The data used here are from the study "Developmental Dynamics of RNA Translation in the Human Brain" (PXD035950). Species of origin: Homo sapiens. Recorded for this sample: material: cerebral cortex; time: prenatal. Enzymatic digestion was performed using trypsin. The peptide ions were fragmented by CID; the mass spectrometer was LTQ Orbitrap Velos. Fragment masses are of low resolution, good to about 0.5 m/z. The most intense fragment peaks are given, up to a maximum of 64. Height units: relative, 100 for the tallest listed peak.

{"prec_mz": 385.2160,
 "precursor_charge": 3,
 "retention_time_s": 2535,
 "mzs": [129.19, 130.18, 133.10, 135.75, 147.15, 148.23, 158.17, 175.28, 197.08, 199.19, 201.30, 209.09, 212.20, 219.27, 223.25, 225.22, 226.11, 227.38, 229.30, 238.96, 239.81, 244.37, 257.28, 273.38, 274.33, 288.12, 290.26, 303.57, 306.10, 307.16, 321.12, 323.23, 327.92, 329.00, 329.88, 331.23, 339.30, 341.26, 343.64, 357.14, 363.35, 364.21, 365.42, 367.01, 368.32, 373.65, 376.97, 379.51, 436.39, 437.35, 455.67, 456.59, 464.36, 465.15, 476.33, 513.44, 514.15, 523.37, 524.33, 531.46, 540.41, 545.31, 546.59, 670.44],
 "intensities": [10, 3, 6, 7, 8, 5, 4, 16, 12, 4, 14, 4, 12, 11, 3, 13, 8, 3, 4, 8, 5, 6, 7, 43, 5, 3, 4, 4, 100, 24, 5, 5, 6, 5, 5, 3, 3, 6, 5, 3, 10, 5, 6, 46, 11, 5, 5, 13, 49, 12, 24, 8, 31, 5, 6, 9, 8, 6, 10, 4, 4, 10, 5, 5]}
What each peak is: 175.28 is y1, 201.30 is y3^2, 288.12 is y2, 306.10 is b5^2, 357.14 is a3, 368.32 is b7-H2O^2 or b3-NH3, 379.51 is prec-H2O^3, 464.36 is b4-H2O, 513.44 is y9^2
Best match: QQQPEAALLR - leaning / KSIPHITSDR - doubtful
More than one peptide fits the precursor and some of the fragments.
Precursor neutral mass: 1152.626 Da